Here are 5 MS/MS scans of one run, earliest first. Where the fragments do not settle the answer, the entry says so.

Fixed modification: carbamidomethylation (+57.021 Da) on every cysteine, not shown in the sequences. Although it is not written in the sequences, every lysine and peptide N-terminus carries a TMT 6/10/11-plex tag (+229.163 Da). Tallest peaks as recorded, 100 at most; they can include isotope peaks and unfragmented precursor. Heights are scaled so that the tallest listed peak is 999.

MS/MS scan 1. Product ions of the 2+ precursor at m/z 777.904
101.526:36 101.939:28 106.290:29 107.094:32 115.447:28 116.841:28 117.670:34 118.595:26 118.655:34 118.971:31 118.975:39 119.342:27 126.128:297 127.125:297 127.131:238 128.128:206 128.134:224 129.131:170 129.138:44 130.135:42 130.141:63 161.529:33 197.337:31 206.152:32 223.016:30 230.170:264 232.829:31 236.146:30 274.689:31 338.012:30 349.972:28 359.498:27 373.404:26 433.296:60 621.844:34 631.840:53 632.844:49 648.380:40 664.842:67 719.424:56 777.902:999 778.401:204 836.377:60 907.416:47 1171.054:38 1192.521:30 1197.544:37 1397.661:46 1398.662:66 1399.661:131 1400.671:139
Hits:
1. SSSSEEASQGK | favoured
Ion assignments: tag reporter (126.128), tag reporter (127.125), tag reporter (127.131), tag reporter (128.128), tag reporter (128.134), tag reporter (129.131), tag reporter (129.138), tag reporter (130.135), tag reporter (130.141), cleaved tag (230.170), y2 (433.296), y4 (648.380), y5 (719.424), parent++ (777.902), parent++ iso1 (778.401), b6 (836.377), b7 (907.416)

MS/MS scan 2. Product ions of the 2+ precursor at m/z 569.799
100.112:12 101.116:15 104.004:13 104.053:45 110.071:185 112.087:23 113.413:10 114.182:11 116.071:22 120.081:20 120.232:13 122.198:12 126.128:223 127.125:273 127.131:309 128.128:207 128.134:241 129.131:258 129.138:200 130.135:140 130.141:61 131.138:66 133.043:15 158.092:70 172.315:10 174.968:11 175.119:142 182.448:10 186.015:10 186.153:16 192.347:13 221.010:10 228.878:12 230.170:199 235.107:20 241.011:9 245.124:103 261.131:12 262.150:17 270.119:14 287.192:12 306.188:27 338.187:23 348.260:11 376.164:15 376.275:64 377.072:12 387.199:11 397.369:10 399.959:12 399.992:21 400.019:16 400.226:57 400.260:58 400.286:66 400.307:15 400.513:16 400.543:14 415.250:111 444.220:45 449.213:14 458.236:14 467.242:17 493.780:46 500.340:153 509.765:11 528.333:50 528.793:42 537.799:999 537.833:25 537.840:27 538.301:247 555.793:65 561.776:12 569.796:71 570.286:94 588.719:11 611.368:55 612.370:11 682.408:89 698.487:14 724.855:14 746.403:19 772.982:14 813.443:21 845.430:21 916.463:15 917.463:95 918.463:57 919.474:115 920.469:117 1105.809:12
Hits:
1. GQIM(+15.99)AMSR | favoured
Ion assignments: Imm-M (104.053), Imm-R-NH3 (112.087), tag reporter (126.128), tag reporter (127.125), tag reporter (127.131), tag reporter (128.128), tag reporter (128.134), tag reporter (129.131), tag reporter (129.138), tag reporter (130.135), tag reporter (130.141), tag reporter (131.138), y1-NH3 (158.092), y1 (175.119), cleaved tag (230.170), y2-NH3 (245.124), y2 (262.150), b1 (287.192), y3-NH3 (376.164), b2 (415.250), a3 (500.340), b3 (528.333), parent-CH4SO++ (537.799), parent-CH4SO++ iso1 (538.301), parent++ (569.796), b4-CH4SO (611.368), b4-CH4SO iso1 (612.370), b5-CH4SO (682.408), b5 (746.403), b6-CH4SO (813.443)

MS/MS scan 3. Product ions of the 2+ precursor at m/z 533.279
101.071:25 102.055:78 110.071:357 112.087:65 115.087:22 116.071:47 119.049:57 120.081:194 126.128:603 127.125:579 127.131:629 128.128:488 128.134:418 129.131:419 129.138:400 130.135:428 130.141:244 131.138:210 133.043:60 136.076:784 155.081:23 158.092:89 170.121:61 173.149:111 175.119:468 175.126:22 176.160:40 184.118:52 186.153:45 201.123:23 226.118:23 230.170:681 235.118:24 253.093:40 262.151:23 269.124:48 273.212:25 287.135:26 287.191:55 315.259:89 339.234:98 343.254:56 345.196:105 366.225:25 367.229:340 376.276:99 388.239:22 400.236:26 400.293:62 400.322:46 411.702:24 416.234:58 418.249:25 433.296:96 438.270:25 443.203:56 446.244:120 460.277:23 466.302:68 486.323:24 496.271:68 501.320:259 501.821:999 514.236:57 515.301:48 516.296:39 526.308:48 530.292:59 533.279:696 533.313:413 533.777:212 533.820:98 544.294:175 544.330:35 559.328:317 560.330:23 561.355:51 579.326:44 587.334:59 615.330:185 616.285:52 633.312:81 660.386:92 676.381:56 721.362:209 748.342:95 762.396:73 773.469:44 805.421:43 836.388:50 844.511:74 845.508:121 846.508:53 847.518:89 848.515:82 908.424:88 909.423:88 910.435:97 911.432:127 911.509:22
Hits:
1. DAQAFER | favoured
Ion assignments: Imm-Q (101.071), Imm-E (102.055), Imm-R-NH3 (112.087), Imm-F (120.081), tag reporter (126.128), tag reporter (127.125), tag reporter (127.131), tag reporter (128.128), tag reporter (128.134), tag reporter (129.131), tag reporter (129.138), tag reporter (130.135), tag reporter (130.141), tag reporter (131.138), y1-NH3 (158.092), y1 (175.119), cleaved tag (230.170), y2-NH3 (287.135), b1 (345.196), a2 (388.239), b2 (416.234), a3 (516.296), parent++ (533.279), parent++ iso1 (533.777), b3 (544.294), a4 (587.334), b4 (615.330), y6 (721.362), b5 (762.396)
Probably mixed in: DTLPHEDQGK, charge 3, m/z 533.29; its peaks: y1 (376.276), y2 (433.296), b2 (446.244), b3 (559.328), y3 (561.355), y4 (676.381), y5 (805.421)

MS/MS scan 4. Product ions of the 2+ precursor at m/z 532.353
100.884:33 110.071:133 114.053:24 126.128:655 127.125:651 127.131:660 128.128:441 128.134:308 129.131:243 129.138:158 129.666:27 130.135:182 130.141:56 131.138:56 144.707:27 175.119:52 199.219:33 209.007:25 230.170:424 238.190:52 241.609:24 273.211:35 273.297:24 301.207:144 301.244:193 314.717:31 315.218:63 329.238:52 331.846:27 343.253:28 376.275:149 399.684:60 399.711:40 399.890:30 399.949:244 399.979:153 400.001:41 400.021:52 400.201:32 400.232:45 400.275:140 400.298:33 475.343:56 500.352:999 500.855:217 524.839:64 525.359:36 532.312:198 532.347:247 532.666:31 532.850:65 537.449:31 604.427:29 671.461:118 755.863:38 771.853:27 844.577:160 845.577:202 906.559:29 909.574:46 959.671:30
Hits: none found

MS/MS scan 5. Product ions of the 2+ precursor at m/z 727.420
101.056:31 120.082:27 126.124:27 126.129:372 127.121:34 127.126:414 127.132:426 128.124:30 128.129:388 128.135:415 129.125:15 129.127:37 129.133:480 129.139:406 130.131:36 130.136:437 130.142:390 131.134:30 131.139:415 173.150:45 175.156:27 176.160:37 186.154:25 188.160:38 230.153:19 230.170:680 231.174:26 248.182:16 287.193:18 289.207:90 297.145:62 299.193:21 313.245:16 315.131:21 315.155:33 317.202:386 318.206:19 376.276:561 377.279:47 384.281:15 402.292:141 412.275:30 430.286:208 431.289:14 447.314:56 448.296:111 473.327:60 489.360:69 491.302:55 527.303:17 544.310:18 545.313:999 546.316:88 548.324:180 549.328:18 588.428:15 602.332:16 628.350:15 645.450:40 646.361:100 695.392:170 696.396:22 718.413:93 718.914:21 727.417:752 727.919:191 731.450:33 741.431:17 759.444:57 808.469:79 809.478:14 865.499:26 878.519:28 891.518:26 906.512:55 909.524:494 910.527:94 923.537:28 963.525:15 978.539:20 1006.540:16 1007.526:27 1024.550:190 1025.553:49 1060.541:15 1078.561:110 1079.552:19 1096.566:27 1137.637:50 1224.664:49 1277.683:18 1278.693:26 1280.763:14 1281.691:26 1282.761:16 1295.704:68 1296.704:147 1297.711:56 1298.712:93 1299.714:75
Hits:
1. SLVTTM(+15.99)EAK | uncertain
Ion assignments: tag reporter (126.124), tag reporter (126.129), tag reporter (127.121), tag reporter (127.126), tag reporter (127.132), tag reporter (128.124), tag reporter (128.129), tag reporter (128.135), tag reporter (129.125), tag reporter (129.127), tag reporter (129.133), tag reporter (129.139), tag reporter (130.131), tag reporter (130.136), tag reporter (130.142), tag reporter (131.134), tag reporter (131.139), cleaved tag (230.170), cleaved tag iso1 (231.174), a1 (289.207), b1 (317.202), b1 iso1 (318.206), y1 (376.276), y1 iso1 (377.279), a2 (402.292), b2-H2O (412.275), b2 (430.286), b2 iso1 (431.289), y2 (447.314), parent-H2O++ (718.413), parent-H2O++ iso1 (718.914), parent++ (727.417), parent++ iso1 (727.919), b5 (731.450), y7-H2O (1006.540), b7 (1007.526), y7 (1024.550), y7 iso1 (1025.553), b8 (1078.561), y8 (1137.637)

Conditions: Origin (species): Rattus norvegicus. The enzyme used for digestion was trypsin. Fragmentation by HCD; spectra measured on Q Exactive.